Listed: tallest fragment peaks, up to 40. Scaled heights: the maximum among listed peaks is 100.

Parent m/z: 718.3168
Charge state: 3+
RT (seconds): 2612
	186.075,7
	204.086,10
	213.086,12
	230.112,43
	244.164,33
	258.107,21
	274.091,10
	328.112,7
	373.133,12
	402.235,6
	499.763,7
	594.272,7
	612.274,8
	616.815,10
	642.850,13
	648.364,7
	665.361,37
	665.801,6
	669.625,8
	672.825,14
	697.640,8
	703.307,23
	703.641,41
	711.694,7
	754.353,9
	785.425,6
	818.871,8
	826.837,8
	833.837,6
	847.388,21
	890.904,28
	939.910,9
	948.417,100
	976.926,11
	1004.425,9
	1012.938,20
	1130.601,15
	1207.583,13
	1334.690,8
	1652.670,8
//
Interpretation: [Carbamidomethyl]-AEDSGEYHC[Carbamidomethyl]VYHFVSAPK
ID confidence: 75%
Runners-up: anything else, 25%
Annotation: 230.112 a2, 244.164 y2, 258.107 b2, 373.133 b3, 402.235 y4, 594.272 y15^3, 648.364 y6, 672.825 y11^2, 754.353 y12^2, 785.425 y7, 818.871 y13^2, 847.388 y14^2, 890.904 y15^2, 939.910 y16-NH3^2, 948.417 y16^2, 1004.425 y17-NH3^2, 1012.938 y17^2, 1207.583 y10

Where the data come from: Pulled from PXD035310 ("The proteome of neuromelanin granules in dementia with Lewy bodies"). The sample comes from Homo sapiens. The proteins had been digested by trypsin. The mass spectrometer used was Orbitrap Fusion Lumos, with HCD as the fragmentation method.